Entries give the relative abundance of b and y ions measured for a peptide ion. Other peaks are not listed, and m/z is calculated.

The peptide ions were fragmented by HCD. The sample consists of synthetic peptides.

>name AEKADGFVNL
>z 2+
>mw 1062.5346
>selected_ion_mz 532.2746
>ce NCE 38
132.102 : 505 "y(1)"
201.087 : 233 "b(2)"
246.145 : 581 "y(2)"
329.182 : 117 "b(3)"
400.219 : 234 "b(4)"
515.246 : 331 "b(5)"
572.267 : 225 "b(6)"
719.336 : 999 "b(7)"
818.404 : 204 "b(8)"
863.462 : 42 "y(8)"
932.447 : 81 "b(9)"

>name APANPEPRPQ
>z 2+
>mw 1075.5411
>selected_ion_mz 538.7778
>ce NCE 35
147.076 : 7 "y(1)"
169.097 : 421 "b(2)"
240.134 : 162 "b(3)"
244.129 : 77 "y(2)"
354.177 : 155 "b(4)"
362.193 : 97 "y(6) 2+"
400.230 : 11 "y(3)"
419.214 : 26 "y(7) 2+"
451.230 : 7 "b(5)"
497.283 : 758 "y(4)"
503.259 : 78 "y(9) 2+"
580.273 : 13 "b(6)"
626.326 : 57 "y(5)"
723.378 : 999 "y(6)"
833.426 : 4 "b(8)"
837.421 : 260 "y(7)"
908.458 : 328 "y(8)"
1005.511 : 23 "y(9)"

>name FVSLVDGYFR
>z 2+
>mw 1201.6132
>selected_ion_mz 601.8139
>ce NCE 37
175.119 : 179 "y(1)"
247.144 : 332 "b(2)"
322.187 : 33 "y(2)"
334.176 : 159 "b(3)"
447.260 : 15 "b(4)"
485.251 : 30 "y(3)"
542.272 : 999 "y(4)"
657.299 : 822 "y(5)"
756.367 : 486 "y(6)"
869.452 : 127 "y(7)"
956.484 : 852 "y(8)"
1055.552 : 41 "y(9)"

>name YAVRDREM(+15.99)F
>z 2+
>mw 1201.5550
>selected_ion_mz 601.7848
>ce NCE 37
166.086 : 486 "y(1)"
235.108 : 999 "b(2)"
313.122 : 57 "y(2)"
334.176 : 61 "b(3)"
381.206 : 558 "b(6) 2+"
435.200 : 32 "y(6) 2+"
445.728 : 610 "b(7) 2+"
490.277 : 183 "b(4)"
519.245 : 323 "b(8) 2+"
520.253 : 101 "y(8) 2+"
598.265 : 134 "y(4)"
605.304 : 780 "b(5)"
713.292 : 152 "y(5)"
761.405 : 51 "b(6)"
890.448 : 55 "b(7)"

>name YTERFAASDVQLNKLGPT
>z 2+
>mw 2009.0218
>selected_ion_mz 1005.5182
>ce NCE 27
217.118 : 157 "y(2)"
387.224 : 49 "y(4)"
515.319 : 97 "y(5)"
570.770 : 65 "b(10) 2+"
629.362 : 82 "y(6)"
634.799 : 103 "b(11) 2+"
742.446 : 50 "y(7)"
748.362 : 51 "b(13) 2+"
768.367 : 59 "b(6)"
812.410 : 133 "b(14) 2+"
839.405 : 74 "b(7)"
868.952 : 999 "b(15) 2+"
897.463 : 628 "b(16) 2+"
945.989 : 80 "b(17) 2+"
1041.464 : 220 "b(9)"
1140.532 : 194 "b(10)"
1268.591 : 231 "b(11)"
1381.675 : 222 "b(12)"
1495.718 : 172 "b(13)"
1623.812 : 62 "b(14)"